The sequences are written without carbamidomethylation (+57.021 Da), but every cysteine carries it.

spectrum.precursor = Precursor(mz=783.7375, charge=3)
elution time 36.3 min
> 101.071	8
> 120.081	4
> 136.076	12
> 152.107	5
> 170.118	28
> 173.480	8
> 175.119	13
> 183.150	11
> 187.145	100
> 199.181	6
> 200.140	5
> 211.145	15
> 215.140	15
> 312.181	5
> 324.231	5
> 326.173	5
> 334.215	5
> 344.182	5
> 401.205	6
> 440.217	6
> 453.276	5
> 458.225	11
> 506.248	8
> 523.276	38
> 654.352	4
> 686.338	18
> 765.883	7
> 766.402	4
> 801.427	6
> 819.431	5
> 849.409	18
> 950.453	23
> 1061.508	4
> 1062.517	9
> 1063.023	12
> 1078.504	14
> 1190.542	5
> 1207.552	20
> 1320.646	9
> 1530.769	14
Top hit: TLGGEK[hydroxyisobutyryl]FPLIEQTYYPNHR
ID confidence: 0.90
Also possible: -
PTMs: hydroxyisobutyrylation on K6; Molecular formula: C108H161N27O32; Theoretical neutral mass: 2348.1801 Da; Precursor mass error: +4.5 ppm; Bond coverage: 12 of 18; Taxon: Mus musculus
Peak identities: 187.145 is a2, 523.276 is y4, 950.453 is y7, 1207.552 is y9, 686.338 is y5, 849.409 is y6, 215.140 is b2, 211.145 is internal PL, 1530.769 is y12, 1078.504 is y8, 175.119 is y1, 136.076 is imm(Y), 458.225 is b5, 183.150 is internal PL-CO, 1320.646 is y10, 101.071 is imm(Q), 506.248 is y4-NH3, 765.883 is y12^2, 401.205 is b7-H2O^2, 801.427 is b7-H2O, 440.217 is b5-H2O, 819.431 is b7, 1190.542 is y9-NH3, 326.173 is internal EK[hydroxyisobutyryl]-H2O, 453.276 is internal PLIE, 324.231 is internal PLI, 344.182 is internal EK[hydroxyisobutyryl], 312.181 is y2, 654.352 is b6-H2O, 120.081 is imm(F)

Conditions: The material is from Mus musculus. Digest: trypsin. Acquired on Q Exactive Plus with HCD.